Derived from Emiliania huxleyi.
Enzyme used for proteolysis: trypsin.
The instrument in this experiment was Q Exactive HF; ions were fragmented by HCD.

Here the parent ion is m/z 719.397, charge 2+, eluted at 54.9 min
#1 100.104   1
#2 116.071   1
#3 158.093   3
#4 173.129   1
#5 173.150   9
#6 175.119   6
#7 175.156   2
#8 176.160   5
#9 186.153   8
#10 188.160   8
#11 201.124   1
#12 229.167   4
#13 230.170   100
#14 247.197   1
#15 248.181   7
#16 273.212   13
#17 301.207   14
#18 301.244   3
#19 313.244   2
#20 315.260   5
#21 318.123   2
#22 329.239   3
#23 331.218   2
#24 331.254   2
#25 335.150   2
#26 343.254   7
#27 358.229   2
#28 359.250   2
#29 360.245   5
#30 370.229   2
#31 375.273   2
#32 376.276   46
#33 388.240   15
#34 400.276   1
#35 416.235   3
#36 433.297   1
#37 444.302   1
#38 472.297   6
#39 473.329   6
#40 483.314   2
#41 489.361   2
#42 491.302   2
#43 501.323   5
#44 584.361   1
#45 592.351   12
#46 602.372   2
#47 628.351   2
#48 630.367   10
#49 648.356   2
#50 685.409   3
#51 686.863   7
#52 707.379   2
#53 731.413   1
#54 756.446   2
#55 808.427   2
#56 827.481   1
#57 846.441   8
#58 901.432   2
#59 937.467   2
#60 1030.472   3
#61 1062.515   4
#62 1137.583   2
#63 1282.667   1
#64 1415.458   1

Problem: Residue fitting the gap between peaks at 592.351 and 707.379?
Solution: The residue mass of aspartate (D) is 115.027, which matches the gap of 115.028.

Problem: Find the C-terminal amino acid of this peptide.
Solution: Lysine, written K.

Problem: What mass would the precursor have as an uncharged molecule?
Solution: It is 1436.779 Da, since (m/z − 1.00728) × 2 gives that value.

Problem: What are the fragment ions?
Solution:
230.170 cleaved tag
273.212 a1
301.207 b1
359.250 y1-NH3
360.245 a2
370.229 b2-H2O
376.276 y1
388.240 b2
473.329 a3
483.314 b3-H2O
491.302 y2
501.323 b3
592.351 y3
602.372 a4
630.367 b4
707.379 y4
731.413 b5
808.427 y5
846.441 b6
937.467 y6
1062.515 b8
1137.583 y8

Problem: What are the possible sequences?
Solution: {"(+229.16)-ASLETDTDK(+229.16)": "firm, 99%"}

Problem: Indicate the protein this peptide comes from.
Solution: peptidylprolyl isomerase (EHUX00137_LOCUS21022, A0A7S3SHL9), residues 48 to 56 (other genes whose proteins hold it: 1).